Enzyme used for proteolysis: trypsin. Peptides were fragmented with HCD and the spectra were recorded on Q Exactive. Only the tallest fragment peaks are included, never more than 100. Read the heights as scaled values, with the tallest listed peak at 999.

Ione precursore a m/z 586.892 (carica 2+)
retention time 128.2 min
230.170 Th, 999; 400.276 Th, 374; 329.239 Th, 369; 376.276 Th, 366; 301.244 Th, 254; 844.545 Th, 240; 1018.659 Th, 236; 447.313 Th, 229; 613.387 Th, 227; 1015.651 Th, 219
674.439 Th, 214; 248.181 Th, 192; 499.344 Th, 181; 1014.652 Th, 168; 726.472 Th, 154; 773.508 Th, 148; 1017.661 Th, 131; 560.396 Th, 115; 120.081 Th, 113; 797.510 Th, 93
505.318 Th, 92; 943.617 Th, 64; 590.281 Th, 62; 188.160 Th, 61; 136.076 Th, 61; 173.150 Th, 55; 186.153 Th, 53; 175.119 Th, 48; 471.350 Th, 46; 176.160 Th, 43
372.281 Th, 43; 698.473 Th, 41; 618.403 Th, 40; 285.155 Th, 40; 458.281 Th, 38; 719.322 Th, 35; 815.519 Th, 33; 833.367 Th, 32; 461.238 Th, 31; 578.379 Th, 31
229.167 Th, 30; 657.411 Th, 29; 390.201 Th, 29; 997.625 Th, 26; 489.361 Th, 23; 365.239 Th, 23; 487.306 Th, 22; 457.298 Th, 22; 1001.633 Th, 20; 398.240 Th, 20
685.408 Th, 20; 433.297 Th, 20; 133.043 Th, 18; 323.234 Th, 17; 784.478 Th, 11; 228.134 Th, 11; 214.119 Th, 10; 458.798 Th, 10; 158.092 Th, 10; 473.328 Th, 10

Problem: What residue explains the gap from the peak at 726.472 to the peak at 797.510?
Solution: That is a gap of 71.038, so it matches alanine (A) (residue mass 71.037).

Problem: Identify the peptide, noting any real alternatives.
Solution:
1. (+229.16)-VAVNLAK(+229.16) | secure

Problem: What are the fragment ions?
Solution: internal-VN (214.12), internal-NL (228.13), cleaved tag (230.17), internal-AVN (285.16), a1 (301.24), b1 (329.24), a2 (372.28), y1 (376.28), internal-AVNL (398.24), b2 (400.28), y2 (447.31), a3 (471.35), b3 (499.34), y3 (560.40), parent-17^2 (578.38), b4 (613.39), y4-17 (657.41), y4 (674.44), a5 (698.47), b5 (726.47), y5 (773.51), b6 (797.51), y6 (844.55)

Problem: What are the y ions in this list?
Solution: y1, y2, y3, y4, y5 and y6.